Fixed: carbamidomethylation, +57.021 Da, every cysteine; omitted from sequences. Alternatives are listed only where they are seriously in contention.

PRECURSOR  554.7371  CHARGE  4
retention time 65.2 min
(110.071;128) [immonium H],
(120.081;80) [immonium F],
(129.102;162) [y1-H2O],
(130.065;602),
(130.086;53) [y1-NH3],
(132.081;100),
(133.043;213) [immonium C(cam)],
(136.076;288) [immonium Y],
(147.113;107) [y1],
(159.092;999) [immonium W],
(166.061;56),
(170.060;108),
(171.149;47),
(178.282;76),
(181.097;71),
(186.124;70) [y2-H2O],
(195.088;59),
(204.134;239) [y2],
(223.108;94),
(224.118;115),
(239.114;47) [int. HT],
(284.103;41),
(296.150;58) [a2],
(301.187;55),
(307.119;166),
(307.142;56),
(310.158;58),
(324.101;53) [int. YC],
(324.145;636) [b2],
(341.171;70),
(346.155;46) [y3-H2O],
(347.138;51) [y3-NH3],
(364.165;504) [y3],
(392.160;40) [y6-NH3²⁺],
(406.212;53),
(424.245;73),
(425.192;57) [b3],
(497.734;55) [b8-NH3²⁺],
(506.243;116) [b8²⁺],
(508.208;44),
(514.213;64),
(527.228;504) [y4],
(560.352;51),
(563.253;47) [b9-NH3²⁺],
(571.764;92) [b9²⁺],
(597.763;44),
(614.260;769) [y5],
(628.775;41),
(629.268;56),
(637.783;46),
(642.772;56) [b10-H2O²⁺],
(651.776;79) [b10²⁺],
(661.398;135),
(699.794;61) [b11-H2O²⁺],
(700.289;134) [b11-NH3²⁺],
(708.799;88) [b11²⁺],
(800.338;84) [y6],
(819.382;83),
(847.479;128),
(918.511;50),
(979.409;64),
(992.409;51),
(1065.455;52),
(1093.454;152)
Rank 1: WHTGERPFMCNWSYCGK
Match confidence: confident
Molecular formula: C98H134N28O26S3
Intensity explained: 67%
Cleavages seen: 11 of 16
Source protein: Transcription factor Sp1 (Sp1, O89090)
Protein positions: 650-666
Organism: Mus musculus
Stretches of unproven order: W1-H2, G4-F8

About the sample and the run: The sample originates from Mus musculus. Cleaved with trypsin. Spectra from LTQ Orbitrap, fragmentation method HCD.